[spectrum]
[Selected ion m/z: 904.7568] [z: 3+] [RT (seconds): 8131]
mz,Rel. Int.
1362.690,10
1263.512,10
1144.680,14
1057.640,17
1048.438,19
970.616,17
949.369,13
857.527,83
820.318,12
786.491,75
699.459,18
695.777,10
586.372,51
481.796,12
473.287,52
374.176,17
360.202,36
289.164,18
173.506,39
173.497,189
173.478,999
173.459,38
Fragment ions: 289.164 (y2 +NR) | 360.202 (y3 +A) | 473.287 (y4 +L) | 586.372 (y5 +L) | 699.459 (y6 +L) | 786.491 (y7 +S) | 857.527 (y8 +A) | 970.616 (y9 +L) | 1057.640 (y10 +S) | 1144.680 (y11 +S) | 374.176 (b3 +VLC[Carboxymethyl]) | 820.318 (b7) | 949.369 (b8 +E) | 1048.438 (b9 +V) | 1263.512 (b11 +TN)
Top candidate: VLC[Carboxymethyl]LGDC[Carboxymethyl]EVTNSGC[Carboxymethyl]SSLASLLLANR, probability 99%
PTMs: carboxymethylation on C3, carboxymethylation on C7 and carboxymethylation on C14
Chemical formula: C110H186N30O43S3
Neutral mass: 2711.249 Da
Residues whose order the peaks leave open: V1-C3, L4-C7, T10-N11, S12-C14, N24-R25

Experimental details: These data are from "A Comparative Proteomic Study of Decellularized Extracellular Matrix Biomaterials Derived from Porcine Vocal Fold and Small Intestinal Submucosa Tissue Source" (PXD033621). Sample from Sus scrofa. Sample conditions: material: vocal fold; treatment: decellularized. Protein cleavage by trypsin. The instrument was Orbitrap Fusion.